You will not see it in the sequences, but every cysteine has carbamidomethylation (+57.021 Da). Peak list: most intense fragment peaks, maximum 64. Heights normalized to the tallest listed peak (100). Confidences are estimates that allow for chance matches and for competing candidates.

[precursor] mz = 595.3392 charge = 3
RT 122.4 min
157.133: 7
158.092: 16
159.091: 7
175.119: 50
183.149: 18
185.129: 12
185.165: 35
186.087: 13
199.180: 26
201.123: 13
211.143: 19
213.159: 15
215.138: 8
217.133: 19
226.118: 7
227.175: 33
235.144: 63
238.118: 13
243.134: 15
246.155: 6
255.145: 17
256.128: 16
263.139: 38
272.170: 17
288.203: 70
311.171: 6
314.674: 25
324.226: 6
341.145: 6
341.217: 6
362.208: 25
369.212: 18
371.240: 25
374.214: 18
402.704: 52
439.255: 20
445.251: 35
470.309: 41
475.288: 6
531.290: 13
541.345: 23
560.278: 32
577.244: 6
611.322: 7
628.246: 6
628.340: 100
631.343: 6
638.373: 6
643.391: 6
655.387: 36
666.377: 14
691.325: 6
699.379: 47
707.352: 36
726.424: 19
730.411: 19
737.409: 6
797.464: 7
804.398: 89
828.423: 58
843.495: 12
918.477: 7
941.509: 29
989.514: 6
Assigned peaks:
175.12 y_1 +R
288.20 y_2 +L
531.29 y_4 +QD
628.34 y_5 +P
314.67 y_5^2
699.38 y_6 +A
828.42 y_7 +E
941.51 y_8 +L
263.14 b_2 +YV
362.21 b_3 +V
475.29 b_4 +L
730.41 b_7 +PSA
843.50 b_8 +L
158.09 y_1-NH3
611.32 y_5-NH3
235.14 a_2
157.13 AL-CO internal
183.15 LP-CO internal
185.13 AL internal
199.18 LL-CO internal
211.14 LP internal
215.14 LE-CO internal
226.12 PQ internal
227.18 LL internal
238.12 PSA-H2O internal
243.13 LE internal
256.13 PSA internal
341.15 PQD internal
369.21 LPSA internal
Suggested sequence: YVVLPSALLEAPQDLR
Certainty: fairly high
Elemental formula: C82H134N20O24 | Theoretical neutral mass: 1782.9880 Da | Precursor mass error: +4.4 ppm | Matched intensity: 54% | Protein match: Peptidase M56 domain-containing protein (SPO0615, Q5LVT0) | Protein's organism: Ruegeria pomeroyi | Precursor neutral mass: 1782.996 Da
Looks chimeric with: VLTVKDMMAAANAVVPR [z=3] - b_2 213.16, y_2 272.17, y_3 371.24, y_4 470.31, y_5 541.35, y_6 655.39, y_7 726.42, y_8 797.46, b_8 918.48, b_9 989.51

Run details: The study's record names Alteromonas macleodii and Ruegeria pomeroyi DSS-3. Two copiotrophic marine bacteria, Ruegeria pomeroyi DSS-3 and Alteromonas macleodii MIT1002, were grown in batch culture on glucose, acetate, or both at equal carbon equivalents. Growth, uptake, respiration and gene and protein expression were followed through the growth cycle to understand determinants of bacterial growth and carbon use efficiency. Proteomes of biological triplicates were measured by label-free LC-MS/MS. Experimental condition: strain: DSS-3; material: cells; medium: acetate. Digestion protease: trypsin. The instrument was Orbitrap Fusion.